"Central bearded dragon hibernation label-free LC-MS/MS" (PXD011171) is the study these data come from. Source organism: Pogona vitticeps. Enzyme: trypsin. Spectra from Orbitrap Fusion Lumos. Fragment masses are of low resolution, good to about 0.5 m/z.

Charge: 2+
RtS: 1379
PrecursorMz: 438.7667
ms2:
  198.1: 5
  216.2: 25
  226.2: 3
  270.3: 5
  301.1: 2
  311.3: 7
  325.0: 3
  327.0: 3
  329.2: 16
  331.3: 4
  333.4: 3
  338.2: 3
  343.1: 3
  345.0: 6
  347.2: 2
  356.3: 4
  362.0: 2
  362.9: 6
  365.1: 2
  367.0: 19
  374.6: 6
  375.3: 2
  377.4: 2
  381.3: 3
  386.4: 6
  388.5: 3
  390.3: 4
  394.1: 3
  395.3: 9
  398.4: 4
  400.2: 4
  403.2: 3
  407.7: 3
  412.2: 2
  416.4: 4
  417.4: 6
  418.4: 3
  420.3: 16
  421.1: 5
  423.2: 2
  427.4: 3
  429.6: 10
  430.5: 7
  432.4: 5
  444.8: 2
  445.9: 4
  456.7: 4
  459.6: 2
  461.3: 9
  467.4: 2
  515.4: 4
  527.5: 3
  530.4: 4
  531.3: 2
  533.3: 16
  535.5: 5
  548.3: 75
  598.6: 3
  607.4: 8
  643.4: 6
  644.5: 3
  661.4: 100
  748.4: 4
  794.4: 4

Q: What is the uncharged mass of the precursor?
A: Neutral mass: 875.519 Da; formula: (m/z − 1.00728) × 2.

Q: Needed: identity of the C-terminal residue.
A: Residue: lysine (K).

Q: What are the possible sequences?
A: {"SKISASRK": "98%"}

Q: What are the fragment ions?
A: 661.4 y6, 548.3 y5, 216.2 b2, 329.2 b3, 429.6 prec-H2O++, 395.3 y7++, 461.3 y4, 311.3 b3-H2O, 643.4 y6-H2O, 198.1 b2-H2O, 390.3 y3, 530.4 y5-H2O

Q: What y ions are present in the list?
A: y3, y4, y5, y6 and y7.

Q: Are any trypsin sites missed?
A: 2 altogether: after K2 and R7.

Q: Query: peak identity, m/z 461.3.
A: m/z 461.3 is due to y4, that is, the last 4 residues (ASRK), charge 1+.